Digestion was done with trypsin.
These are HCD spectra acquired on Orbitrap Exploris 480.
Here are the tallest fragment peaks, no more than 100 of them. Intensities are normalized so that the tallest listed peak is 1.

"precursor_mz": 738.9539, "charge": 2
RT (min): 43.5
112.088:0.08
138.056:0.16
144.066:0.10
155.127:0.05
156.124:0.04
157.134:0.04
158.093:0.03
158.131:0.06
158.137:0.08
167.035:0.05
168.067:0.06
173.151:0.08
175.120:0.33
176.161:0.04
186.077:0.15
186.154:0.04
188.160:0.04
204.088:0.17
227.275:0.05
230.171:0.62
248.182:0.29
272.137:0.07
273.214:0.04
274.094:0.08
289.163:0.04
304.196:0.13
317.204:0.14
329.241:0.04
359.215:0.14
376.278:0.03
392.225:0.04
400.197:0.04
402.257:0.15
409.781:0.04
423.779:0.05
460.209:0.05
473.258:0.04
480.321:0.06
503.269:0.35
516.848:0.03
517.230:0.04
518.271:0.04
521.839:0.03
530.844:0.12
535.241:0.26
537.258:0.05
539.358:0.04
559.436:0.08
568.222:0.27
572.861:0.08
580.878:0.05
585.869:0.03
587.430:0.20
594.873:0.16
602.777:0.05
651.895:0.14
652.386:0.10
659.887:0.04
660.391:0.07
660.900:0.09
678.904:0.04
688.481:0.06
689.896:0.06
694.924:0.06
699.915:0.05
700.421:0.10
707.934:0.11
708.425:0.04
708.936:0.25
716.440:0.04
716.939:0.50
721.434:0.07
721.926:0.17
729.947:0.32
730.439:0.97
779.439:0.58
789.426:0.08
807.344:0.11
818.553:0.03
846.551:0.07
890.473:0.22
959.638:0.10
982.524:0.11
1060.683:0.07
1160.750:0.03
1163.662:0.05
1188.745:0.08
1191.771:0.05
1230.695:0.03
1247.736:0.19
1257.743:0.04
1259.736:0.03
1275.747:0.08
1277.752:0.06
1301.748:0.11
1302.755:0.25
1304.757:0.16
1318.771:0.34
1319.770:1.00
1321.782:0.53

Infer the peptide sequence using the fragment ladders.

The neutral mass of the precursor (m/z 738.9539, 2+) is 1475.893 Da.

y series, reading in from the C-terminus, initial value water plus a proton (19.018):
y1 175.120: +156.102 = R
y2 289.163: +114.043 = N
y4 518.271: +229.108 = a gap consistent with Q + T
y? 789.426: +271.155 = an open gap
y? 890.473: +101.047 = T
The gap from the last y ion to the whole peptide (MH+) is 586.43, which corresponds to K(+229.16) with the terminal +229.16

b fragments, read from the N-terminus, starting with one proton (1.007):
b1 587.430: +586.423 = K(+229.16) with the terminal +229.16
b2 688.481: +101.051 = T
b4 846.551: +158.070 = a gap consistent with A + S, or G + T
b5 959.638: +113.087 = L/I
b6 1060.683: +101.045 = T
b7 1188.745: +128.062 = Q
From the final b ion to the whole peptide (MH+ minus water): 270.14 = a gap consistent with N + R

Partial sequence: [TMT6plex]-K[TMT6plex]T[gap 158.070]LTQNR. L is written for L/I.

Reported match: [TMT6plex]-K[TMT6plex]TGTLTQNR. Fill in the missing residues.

158.070: GT, 158.069 by calculation
Whole peptide: calculated 1475.883 Da, measured 1475.893.

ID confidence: very strong
Identified fragments: 175.12 -> y1; 289.16 -> y2; 518.27 -> y4; 789.43 -> y7; 890.47 -> y8; 587.43 -> b1; 688.48 -> b2; 846.55 -> b4; 423.78 -> b4 2+; 959.64 -> b5; 480.32 -> b5 2+; 1060.68 -> b6; 530.84 -> b6 2+; 1188.75 -> b7; 594.87 -> b7 2+; 651.90 -> b8 2+; 158.09 -> y1-NH3; 272.14 -> y2-NH3; 400.20 -> y3-NH3; 521.84 -> b6-H2O 2+; 585.87 -> b7-H2O 2+; 559.44 -> a1; 818.55 -> a4; 1160.75 -> a7; 729.95 -> precursor-H2O 2+; 730.44 -> precursor-NH3 2+; 112.09 -> imm R-NH3; 230.17 -> whole tag